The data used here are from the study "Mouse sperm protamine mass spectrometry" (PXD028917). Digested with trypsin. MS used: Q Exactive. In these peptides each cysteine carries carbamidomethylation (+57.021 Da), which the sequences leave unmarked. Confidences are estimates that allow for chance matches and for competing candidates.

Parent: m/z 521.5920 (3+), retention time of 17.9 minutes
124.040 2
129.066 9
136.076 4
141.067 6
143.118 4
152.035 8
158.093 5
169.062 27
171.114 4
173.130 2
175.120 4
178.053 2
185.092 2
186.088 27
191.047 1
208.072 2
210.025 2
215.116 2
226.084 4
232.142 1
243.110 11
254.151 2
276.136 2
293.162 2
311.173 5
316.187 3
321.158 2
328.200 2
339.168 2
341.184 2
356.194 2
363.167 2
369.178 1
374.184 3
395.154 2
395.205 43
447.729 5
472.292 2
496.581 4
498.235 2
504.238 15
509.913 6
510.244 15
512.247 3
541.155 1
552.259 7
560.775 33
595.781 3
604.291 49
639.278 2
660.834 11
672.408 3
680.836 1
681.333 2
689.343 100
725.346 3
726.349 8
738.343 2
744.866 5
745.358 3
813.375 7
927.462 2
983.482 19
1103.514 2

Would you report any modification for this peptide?
None.

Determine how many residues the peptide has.
Residue count: 14.

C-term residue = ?
Residue: arginine (R).

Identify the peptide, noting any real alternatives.
GQGLSPERVEDYGR
Confidence: secure

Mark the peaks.
| m/z | ion |
|---|---|
| 136.08 | immonium Y |
| 143.12 | internal GL-28 |
| 158.09 | a2 |
| 169.06 | b2-17 |
| 171.11 | internal GL |
| 175.12 | y1 |
| 185.09 | internal SP |
| 186.09 | b2 |
| 215.12 | a3 |
| 226.08 | b3-17 |
| 232.14 | y2 |
| 243.11 | b3 |
| 328.20 | a4 |
| 339.17 | b4-17 |
| 356.19 | b4 |
| 395.21 | y3 |
| 447.73 | y7^2 |
| 512.25 | y8^2 |
| 552.26 | y9-17^2 |
| 560.78 | y9^2 |
| 595.78 | y10-17^2 |
| 604.29 | y10^2 |
| 639.28 | y5 |
| 660.83 | y11^2 |
| 680.84 | y12-17^2 |
| 681.33 | y12-17^2 13C |
| 689.34 | y12^2 |
| 726.35 | internal PERVED |
| 738.34 | y6 |
| 744.87 | y13-17^2 |
| 1103.51 | y9-17 |

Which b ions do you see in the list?
b2, b3 and b4.

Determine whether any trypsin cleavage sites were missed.
1, located after R8.